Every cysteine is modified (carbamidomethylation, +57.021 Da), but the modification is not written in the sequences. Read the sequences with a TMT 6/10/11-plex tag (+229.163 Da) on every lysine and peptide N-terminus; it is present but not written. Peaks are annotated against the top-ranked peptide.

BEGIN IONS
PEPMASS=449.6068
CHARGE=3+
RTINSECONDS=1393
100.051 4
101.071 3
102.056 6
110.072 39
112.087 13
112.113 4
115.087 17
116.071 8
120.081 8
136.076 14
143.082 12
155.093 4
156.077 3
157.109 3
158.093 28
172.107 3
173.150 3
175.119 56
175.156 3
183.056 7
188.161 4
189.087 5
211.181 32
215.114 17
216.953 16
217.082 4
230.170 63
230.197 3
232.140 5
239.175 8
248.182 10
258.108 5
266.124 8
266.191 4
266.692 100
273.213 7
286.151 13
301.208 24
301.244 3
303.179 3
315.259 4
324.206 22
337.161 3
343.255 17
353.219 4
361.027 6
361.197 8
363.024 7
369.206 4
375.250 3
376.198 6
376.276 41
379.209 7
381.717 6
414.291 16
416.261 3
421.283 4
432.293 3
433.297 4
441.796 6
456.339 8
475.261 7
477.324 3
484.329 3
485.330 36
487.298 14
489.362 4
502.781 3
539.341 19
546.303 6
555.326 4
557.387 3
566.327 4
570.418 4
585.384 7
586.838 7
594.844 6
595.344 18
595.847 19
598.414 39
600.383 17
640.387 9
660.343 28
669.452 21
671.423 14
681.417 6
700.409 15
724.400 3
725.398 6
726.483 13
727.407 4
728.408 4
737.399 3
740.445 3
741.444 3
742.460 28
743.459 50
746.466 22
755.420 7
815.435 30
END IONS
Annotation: {"y1": 175.119, "y2^2+": 266.692, "y3^2+": 324.206, "y4^2+": 381.717, "y6^2+": 502.781, "b1": 343.255, "b2": 456.339, "b3": 585.384, "b4": 700.409, "b5": 815.435, "y1-H2O": 157.109, "y1-NH3": 158.093, "a1": 315.259, "a3": 557.387, "Imm-E": 102.056, "Imm-R-NH3": 112.087, "tag ion": 230.170}
ID: LLEDDKR
Certainty: 99%
Alternatives: n/a
PTMs: only the fixed ones
Molecular formula: C53[13C]8H105N13[15N]2O18
Monoisotopic mass: 1345.7971 Da
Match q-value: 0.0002
Order not shown by the fragments: none

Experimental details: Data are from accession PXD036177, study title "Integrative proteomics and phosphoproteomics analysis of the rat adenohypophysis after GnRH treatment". Source organism: Rattus norvegicus. Sample details: material: adenohypophysis; multiplexed conditions: negative control and GnRH (gonadorelin) treated. Digested with trypsin. Measured on Q Exactive HF (HCD).